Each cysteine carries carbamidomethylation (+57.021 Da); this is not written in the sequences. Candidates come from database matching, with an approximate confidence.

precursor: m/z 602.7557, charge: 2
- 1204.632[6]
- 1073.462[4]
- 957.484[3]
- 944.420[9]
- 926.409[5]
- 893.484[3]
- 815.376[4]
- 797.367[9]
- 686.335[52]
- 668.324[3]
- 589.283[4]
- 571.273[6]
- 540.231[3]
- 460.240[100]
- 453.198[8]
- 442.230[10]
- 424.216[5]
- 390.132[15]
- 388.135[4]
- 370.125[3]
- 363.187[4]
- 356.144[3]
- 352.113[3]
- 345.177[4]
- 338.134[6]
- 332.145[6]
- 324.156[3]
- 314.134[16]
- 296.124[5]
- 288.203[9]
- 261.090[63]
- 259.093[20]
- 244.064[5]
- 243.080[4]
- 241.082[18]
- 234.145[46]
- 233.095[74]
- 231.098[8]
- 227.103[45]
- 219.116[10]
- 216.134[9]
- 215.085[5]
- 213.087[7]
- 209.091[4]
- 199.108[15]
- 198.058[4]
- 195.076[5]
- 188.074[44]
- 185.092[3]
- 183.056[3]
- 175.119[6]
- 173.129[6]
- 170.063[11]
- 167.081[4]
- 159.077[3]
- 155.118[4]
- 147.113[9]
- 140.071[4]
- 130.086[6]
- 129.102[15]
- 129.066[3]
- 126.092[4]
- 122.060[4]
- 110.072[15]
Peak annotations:
m/z 129.102: y1-H2O+
m/z 130.086: y1-NH3+
m/z 147.113: y1+
m/z 199.108: EP-CO internal
m/z 209.091: EP-H2O internal
m/z 216.134: y2-H2O+
m/z 227.103: EP internal
m/z 231.098: EE-CO internal
m/z 233.095: a2+
m/z 234.145: y2+
m/z 241.082: EE-H2O internal
m/z 243.080: b2-H2O+
m/z 259.093: EE internal
m/z 261.090: b2+
m/z 296.124: PES-H2O internal
m/z 314.134: PES internal
m/z 324.156: PEP internal
m/z 338.134: EEP-H2O internal
m/z 345.177: y3-H2O+
m/z 356.144: EEP internal
m/z 363.187: y3+
m/z 370.125: EEE-H2O internal
m/z 388.135: EEE internal
m/z 390.132: b3+
m/z 442.230: y4-H2O+
m/z 453.198: EPEP internal
m/z 460.240: y4+
m/z 540.231: PEPES internal
m/z 571.273: y5-H2O+
m/z 589.283: y5+
m/z 668.324: y6-H2O+
m/z 686.335: y6+
m/z 797.367: y7-H2O+
m/z 815.376: y7+
m/z 926.409: y8-H2O+
m/z 944.420: y8+
m/z 1073.462: y9+
Rank 1: MEEEPEPESK
Certainty: near certain
Modifications: none | Formula: C49H77N11O22S | Monoisotopic mass: 1203.4965 Da | Precursor mass error: +0.3 ppm | Cleavages seen: 9 of 9 | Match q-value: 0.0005 | Measured neutral mass: 1203.497 Da

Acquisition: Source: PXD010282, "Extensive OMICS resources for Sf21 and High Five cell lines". The study covers Spodoptera frugiperda and Trichoplusia ni. Conditions of this sample: strain: Sf21; material: cells; extract: tryptic peptides, high pH reversed-phase prefractionated; method: MaxQuant Andromeda peak list, HCD FTMS. The protease used was trypsin. Multiply charged fragments may be listed at their singly charged m/z, since the data were charge-deconvoluted.